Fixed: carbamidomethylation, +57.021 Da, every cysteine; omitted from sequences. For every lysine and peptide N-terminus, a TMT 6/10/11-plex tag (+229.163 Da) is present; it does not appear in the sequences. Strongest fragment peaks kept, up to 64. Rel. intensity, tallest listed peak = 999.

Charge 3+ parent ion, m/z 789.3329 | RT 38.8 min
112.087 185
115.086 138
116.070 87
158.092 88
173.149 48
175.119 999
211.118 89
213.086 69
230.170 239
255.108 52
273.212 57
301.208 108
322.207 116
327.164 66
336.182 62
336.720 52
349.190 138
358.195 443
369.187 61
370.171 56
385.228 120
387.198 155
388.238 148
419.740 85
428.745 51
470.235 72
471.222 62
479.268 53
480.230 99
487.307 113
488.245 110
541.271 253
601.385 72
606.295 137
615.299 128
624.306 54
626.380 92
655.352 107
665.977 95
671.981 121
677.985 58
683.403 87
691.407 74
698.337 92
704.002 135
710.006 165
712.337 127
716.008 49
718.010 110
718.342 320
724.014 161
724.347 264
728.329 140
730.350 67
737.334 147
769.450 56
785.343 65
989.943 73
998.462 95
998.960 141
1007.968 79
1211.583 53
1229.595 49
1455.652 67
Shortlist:
#1 ASVRGS[Phospho]SEEDEDART[Phospho]PDR, 0.75
#2 ASVRGSS[Phospho]EEDEDART[Phospho]PDR, 0.25
The fragments leave the site open.
Protein's organism: Homo sapiens
Observed mass: 2364.977 Da
Assignments (best match): immonium R-17 (112.087), y1-17 (158.092), y1 (175.119), intact tag (230.170), a1 (273.212), b1 (301.208), b4(2+) (322.207), y6-98(2+) (349.190), y3-18 (369.187), y3-17 (370.171), b6-98(2+) (385.228), y3 (387.198), b2 (388.238), b7-98(2+) (428.745), y4-98 (470.235), y8-98(2+) (471.222), b3 (487.307), b10-98(2+) (615.299), b4-17 (626.380), b5-17 (683.403), b12-98(2+) (737.334), b6-98 (769.450), b16-98(2+) (989.943), b10-98 (1229.595)

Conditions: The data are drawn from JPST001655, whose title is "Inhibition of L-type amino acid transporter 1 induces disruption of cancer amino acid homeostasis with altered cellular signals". The origin of the sample is Homo sapiens. Sample conditions: material: biliary tract cancer cells; strain: KKU-100; time: 15 min; extract: Fe(III)-IMAC phosphopeptide enrichment. Digestion enzyme: trypsin. The instrument in this experiment was Q Exactive.